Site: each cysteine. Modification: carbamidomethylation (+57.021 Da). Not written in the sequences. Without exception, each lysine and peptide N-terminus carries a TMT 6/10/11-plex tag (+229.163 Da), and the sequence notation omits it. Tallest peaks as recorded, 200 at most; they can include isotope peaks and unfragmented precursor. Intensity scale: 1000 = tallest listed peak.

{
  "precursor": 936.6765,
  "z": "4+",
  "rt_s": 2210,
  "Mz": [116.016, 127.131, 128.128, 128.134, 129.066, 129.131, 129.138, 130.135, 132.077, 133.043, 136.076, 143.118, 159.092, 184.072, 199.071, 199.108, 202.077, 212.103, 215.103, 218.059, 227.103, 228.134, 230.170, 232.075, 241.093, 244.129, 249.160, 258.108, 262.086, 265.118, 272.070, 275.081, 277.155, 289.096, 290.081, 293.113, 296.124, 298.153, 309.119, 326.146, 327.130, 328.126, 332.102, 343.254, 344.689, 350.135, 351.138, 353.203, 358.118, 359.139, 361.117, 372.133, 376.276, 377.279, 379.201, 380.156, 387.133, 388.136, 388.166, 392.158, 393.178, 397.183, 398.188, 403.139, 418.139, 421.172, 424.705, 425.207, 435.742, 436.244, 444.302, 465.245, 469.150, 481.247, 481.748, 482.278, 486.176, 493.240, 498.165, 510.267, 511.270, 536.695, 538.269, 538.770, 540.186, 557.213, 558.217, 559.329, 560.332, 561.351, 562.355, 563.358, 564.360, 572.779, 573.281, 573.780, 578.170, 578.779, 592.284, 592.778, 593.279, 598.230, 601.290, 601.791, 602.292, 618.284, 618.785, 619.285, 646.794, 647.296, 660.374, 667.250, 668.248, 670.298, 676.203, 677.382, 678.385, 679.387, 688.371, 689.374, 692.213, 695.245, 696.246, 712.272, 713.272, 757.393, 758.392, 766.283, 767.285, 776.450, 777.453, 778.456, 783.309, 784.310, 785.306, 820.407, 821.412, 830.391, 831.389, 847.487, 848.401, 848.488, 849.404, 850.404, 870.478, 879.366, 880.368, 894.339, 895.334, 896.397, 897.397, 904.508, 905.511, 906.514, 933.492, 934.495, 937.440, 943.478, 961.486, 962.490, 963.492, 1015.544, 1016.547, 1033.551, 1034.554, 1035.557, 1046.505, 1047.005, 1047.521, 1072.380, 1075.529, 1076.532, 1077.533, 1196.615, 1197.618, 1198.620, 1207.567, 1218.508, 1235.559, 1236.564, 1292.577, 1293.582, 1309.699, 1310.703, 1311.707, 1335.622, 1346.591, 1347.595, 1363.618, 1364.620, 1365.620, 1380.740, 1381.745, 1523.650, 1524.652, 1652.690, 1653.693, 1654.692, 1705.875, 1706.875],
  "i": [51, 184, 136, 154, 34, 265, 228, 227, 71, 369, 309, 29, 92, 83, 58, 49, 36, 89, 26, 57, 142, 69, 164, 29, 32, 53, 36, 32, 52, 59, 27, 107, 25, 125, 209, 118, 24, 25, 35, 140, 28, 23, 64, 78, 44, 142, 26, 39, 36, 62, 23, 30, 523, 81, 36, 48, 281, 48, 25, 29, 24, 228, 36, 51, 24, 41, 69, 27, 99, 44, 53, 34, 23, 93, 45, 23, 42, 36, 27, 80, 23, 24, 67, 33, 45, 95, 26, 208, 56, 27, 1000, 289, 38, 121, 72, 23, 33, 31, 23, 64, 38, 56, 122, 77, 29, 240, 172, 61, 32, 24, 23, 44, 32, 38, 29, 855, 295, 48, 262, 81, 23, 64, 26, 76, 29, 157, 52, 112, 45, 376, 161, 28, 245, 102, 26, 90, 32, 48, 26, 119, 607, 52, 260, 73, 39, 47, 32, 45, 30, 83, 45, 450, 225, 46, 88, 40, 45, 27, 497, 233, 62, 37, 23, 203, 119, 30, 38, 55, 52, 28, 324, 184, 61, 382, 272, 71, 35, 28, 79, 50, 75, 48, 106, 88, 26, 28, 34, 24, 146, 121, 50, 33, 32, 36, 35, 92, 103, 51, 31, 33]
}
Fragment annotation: 376.276 -> y1, 562.355 -> y2, 677.382 -> y3, 776.450 -> y4, 847.487 -> y5, 904.508 -> y6, 1033.551 -> y7, 1196.615 -> y8, 1309.699 -> y9, 1380.740 -> y10, 1705.875 -> y13, 1046.505 -> y16^2+, 343.254 -> b1, 444.302 -> b2, 559.329 -> b3, 688.371 -> b4, 848.401 -> b5, 961.486 -> b6, 1075.529 -> b7, 1235.559 -> b8, 1292.577 -> b9, 1363.618 -> b10, 1523.650 -> b11, 1652.690 -> b12, 1015.544 -> y7-H2O, 830.391 -> b5-H2O, 943.478 -> b6-H2O, 1346.591 -> b10-NH3, 660.374 -> a4, 820.407 -> a5, 933.492 -> a6, 1207.567 -> a8, 1335.622 -> a10, 129.066 -> internal GA, 199.108 -> internal EP-CO, 212.103 -> internal PN, 215.103 -> internal VD, 218.059 -> internal CG, 227.103 -> internal EP, 228.134 -> internal IN, 232.075 -> internal AC, 249.160 -> internal IY-CO, 258.108 -> internal EGA, 262.086 -> internal EC-CO, 265.118 -> internal YE-CO, 272.070 -> internal EC-H2O, 275.081 -> internal NC, 277.155 -> internal IY, 289.096 -> internal CGA, 290.081 -> internal EC, 293.113 -> internal YE, 326.146 -> internal PNN, 332.102 -> internal NCG, 350.135 -> internal YEG, 361.117 -> internal ACE, 372.133 -> internal CPN, 387.133 -> internal CEP, 388.166 -> internal CIN, 397.183 -> internal PNNA, 403.139 -> internal NCGA, 418.139 -> internal GACE, 421.172 -> internal YEGA, 486.176 -> internal CPNN, 510.267 -> internal PNNAI, 598.230 -> internal PECPN, 712.272 -> internal PECPNN, 133.043 -> immonium C(cam), 136.076 -> immonium Y, 159.092 -> immonium W, 230.170 -> tag ion, 127.131 -> reporter, 128.128 -> reporter, 128.134 -> reporter, 129.131 -> reporter, 129.138 -> reporter, 130.135 -> reporter, 351.138 -> internal YEG 13C, 377.279 -> y1 13C, 388.136 -> internal CEP 13C, 398.188 -> internal PNNA 13C, 511.270 -> internal PNNAI 13C, 560.332 -> b3 13C, 563.358 -> y2 13C, 564.360 -> y2 13C2, 678.385 -> y3 13C, 679.387 -> y3 13C2, 689.374 -> b4 13C, 713.272 -> internal PECPNN 13C, 777.453 -> y4 13C, 778.456 -> y4 13C2, 821.412 -> a5 13C, 831.389 -> b5-H2O 13C, 848.488 -> y5 13C, 849.404 -> b5 13C, 850.404 -> b5 13C2, 905.511 -> y6 13C, 906.514 -> y6 13C2, 934.495 -> a6 13C, 962.490 -> b6 13C, 963.492 -> b6 13C2, 1016.547 -> y7-H2O 13C, 1034.554 -> y7 13C, 1035.557 -> y7 13C2, 1047.005 -> y16^2+ 13C, 1076.532 -> b7 13C, 1077.533 -> b7 13C2, 1197.618 -> y8 13C, 1198.620 -> y8 13C2, 1236.564 -> b8 13C, 1293.582 -> b9 13C, 1310.703 -> y9 13C, 1311.707 -> y9 13C2, 1347.595 -> b10-NH3 13C, 1364.620 -> b10 13C, 1365.620 -> b10 13C2, 1381.745 -> y10 13C, 1524.652 -> b11 13C, 1653.693 -> b12 13C, 1654.692 -> b12 13C2, 1706.875 -> y13 13C
Top candidate: ITDECINCGACEPECPNNAIYEGAVDWK (confidence 99%)
Molecular formula: C152[13C]8H245N39[15N]2O54S4
Intensity explained: 78%
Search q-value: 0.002
Neutral mass: 3742.677 Da
Order not fixed by the main ion series: P13-C15, P16-N18

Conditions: Sampled organism(s): Chryseobacterium sp. P567. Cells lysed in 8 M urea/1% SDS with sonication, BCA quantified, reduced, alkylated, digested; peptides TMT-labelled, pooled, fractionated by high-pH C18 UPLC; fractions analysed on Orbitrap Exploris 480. Sample details: strain: WX1; material: cells; time: 24 h; medium: doxycycline degradation medium. Protein cleavage by trypsin. Recorded with HCD fragmentation (instrument: Orbitrap Exploris 480).